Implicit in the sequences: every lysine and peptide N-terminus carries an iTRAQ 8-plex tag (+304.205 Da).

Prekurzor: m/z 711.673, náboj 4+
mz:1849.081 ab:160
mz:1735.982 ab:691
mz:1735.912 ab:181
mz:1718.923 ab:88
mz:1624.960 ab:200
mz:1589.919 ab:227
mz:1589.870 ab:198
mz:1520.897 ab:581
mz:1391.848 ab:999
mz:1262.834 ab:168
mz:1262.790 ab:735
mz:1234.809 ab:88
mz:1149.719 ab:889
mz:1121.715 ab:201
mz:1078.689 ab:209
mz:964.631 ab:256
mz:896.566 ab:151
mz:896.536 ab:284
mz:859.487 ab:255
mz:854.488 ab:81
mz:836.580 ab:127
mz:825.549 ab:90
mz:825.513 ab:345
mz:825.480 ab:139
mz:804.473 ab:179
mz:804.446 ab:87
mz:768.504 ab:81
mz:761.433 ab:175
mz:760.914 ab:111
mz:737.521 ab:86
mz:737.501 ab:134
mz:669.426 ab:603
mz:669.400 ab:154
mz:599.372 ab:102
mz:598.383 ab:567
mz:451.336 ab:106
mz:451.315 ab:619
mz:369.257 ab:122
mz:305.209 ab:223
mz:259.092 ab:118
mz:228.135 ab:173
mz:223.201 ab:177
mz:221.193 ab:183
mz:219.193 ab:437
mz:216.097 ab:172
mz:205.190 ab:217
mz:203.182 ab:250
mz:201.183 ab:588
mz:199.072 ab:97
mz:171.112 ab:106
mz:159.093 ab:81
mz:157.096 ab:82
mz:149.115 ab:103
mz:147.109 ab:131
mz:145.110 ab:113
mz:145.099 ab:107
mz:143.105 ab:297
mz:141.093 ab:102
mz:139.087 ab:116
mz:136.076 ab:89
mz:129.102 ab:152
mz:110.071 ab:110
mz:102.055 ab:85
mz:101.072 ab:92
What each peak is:
451.315	y1+
598.383	y2+
669.426	y3+
768.504	y4+
825.513	y5+
896.536	y6+
737.521	b1+
369.257	b1++
836.580	b2+
964.631	b3+
1078.689	b5+
1149.719	b6+
1262.790	b7+
1391.848	b8+
1520.897	b9+
804.473	b10++
1735.982	b11+
1849.081	b12+
1589.919	b10-H2O+
1718.923	b11-NH3+
859.487	b11-H2O++
1234.809	a7+
129.102	GV-CO internal
157.096	GV internal
171.112	VA internal
216.097	SQ internal
228.135	VQ internal
259.092	EE internal
101.072	immonium Q
102.055	immonium E
Match: KVQGGALEESQLVAGVAFK
How sure: 0.99
Elemental formula: C107[13C]21H215N32[15N]3O36 | Theoretical neutral mass: 2842.6685 Da | Matched intensity: 62% | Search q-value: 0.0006 | Protein: T-complex protein 1 subunit eta (CCT7, A0ABI7X8I1) | Residues: 199-217 | Precursor neutral mass: 2842.663 Da | Order taken from the database: none

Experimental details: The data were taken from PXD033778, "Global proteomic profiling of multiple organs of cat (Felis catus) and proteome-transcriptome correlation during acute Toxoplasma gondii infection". The biological material was derived from Felis catus. Experimental condition: time: 7 days post-infection. The enzyme used for digestion was trypsin. The experiment used TripleTOF 5600 as its mass spectrometer.